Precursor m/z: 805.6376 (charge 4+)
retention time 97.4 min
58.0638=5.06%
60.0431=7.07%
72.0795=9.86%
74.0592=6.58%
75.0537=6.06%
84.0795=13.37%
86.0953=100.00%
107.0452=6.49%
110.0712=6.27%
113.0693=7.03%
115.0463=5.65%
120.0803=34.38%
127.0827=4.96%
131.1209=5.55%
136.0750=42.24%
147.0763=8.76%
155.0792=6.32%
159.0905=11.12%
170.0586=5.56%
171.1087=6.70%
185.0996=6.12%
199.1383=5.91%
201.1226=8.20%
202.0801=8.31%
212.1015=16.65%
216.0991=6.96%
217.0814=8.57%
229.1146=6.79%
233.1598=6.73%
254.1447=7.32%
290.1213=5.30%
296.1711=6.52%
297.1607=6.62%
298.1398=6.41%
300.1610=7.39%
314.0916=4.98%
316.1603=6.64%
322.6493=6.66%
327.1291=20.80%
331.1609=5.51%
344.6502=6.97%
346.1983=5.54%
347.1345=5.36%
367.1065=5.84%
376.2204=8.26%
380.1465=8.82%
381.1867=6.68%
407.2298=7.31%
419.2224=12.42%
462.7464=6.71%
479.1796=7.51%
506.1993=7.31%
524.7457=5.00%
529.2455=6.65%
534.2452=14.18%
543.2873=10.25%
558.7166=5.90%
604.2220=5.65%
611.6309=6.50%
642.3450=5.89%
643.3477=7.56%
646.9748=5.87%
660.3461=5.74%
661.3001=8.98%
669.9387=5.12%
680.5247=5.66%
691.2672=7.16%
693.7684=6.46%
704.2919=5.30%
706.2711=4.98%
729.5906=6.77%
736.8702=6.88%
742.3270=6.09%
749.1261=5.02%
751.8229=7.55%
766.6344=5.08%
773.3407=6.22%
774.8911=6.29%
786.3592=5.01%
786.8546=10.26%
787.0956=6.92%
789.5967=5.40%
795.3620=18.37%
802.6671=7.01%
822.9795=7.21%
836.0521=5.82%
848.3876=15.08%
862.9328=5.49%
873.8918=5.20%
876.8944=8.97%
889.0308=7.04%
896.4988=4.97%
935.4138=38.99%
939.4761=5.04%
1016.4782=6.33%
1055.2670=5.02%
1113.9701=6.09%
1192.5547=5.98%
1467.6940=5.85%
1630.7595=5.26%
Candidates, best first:
1. NSLDIVK[Carbamyl]QFSEYYPNDAGSISWQDANSK	35%
Interpreted peaks:
60.0431,imm. S
72.0795,imm. V
74.0592,y1++
84.0795,imm. K-NH3
86.0953,imm. L/I
120.0803,imm. F
136.0750,imm. Y
159.0905,imm. W
201.1226,internal SL
202.0801,b2+
212.1015,internal PN
217.0814,internal SE
297.1607,b3-H2O+
298.1398,b3-NH3+
322.6493,y6-H2O++
327.1291,internal PND
331.1609,y3-NH3+
380.1465,internal SEY
407.2298,b7++
419.2224,y4+
462.7464,b8-NH3++
534.2452,y5+
543.2873,b5+
642.3450,b6+
786.3592,y15-H2O++
786.8546,y15-NH3++
795.3620,y15++
848.3876,y7+
876.8944,y16++
935.4138,y8+
1192.5547,y11+
1467.6940,b12+
1630.7595,b13+

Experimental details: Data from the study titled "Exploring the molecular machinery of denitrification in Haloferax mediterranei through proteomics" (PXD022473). Biological source: Haloferax mediterranei ATCC 33500. The study characterises the membrane proteome of the haloarchaeon Haloferax mediterranei grown anaerobically with nitrate (denitrifying conditions). Membranes were solubilised with Triton X-100 into micelles, which were enriched for denitrification enzymes by two anion-exchange chromatography steps, and the crude extract and eluates were analysed by LC-MS/MS. Sample details: strain: R-4 (ATCC 33500); material: membrane fraction (detergent micelles); genotype: wild type; treatment: anaerobic with 50 mM nitrate (denitrifying); time: 6 days anaerobic incubation; medium: 20% salt water with 0.5% yeast extract; extract: Triton X-100 solubilised membrane proteins; method: reversed-phase peptide LC, positive ESI QTOF, Auto MS/MS. Digestion of the proteins employed trypsin. Tandem mass spectra were obtained by CID.